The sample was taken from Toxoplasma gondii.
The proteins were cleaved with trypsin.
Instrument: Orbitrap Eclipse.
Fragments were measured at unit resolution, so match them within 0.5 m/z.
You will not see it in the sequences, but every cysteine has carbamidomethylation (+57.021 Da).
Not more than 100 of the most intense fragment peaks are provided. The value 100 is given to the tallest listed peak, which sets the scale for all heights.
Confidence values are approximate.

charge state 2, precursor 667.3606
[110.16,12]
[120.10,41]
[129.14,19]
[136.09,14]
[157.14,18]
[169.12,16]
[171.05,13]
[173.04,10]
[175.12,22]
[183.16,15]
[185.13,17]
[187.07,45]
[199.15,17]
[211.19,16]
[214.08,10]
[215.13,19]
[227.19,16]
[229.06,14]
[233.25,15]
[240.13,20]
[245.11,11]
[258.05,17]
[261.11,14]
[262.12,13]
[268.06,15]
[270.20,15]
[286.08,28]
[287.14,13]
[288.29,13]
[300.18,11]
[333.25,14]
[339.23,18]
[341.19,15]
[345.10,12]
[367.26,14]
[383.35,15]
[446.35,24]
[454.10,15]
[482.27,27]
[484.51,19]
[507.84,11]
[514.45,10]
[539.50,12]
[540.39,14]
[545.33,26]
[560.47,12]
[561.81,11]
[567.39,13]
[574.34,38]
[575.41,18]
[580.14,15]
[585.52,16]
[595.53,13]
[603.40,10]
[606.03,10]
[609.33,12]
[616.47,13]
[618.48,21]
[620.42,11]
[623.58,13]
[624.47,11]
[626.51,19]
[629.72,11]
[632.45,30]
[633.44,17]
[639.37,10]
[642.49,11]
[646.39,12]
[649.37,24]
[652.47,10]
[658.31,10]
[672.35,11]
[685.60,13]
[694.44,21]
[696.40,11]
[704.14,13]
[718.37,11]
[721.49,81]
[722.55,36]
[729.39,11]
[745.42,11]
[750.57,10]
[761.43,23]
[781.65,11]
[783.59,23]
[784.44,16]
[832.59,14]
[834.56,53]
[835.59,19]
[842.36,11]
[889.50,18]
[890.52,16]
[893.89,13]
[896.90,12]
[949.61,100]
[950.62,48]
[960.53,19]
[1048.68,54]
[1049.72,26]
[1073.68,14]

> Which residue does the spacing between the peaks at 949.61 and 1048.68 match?
With a residue mass of 99.07, valine (V) matches the gap of 99.07.

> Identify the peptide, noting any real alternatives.
EGVVDLFQLASR
Confidence: 0.99

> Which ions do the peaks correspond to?
* 175.12 = y1
* 333.25 = y3
* 446.35 = y4
* 574.34 = y5
* 721.49 = y6
* 834.56 = y7
* 949.61 = y8
* 1048.68 = y9
* 187.07 = b2
* 157.14 = y1-H2O
* 169.12 = b2-H2O
* 367.26 = b4-H2O
* 482.27 = b5-H2O
* 120.10 = imm. F
* 575.41 = y5 iso1
* 722.55 = y6 iso1
* 835.59 = y7 iso1
* 950.62 = y8 iso1
* 1049.72 = y9 iso1

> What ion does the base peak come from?
The peak at m/z 949.61 is assigned to y8, which represents the last 8 residues (DLFQLASR), charge 1+.

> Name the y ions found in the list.
y1, y3, y4, y5, y6, y7, y8 and y9.

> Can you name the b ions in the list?
b2.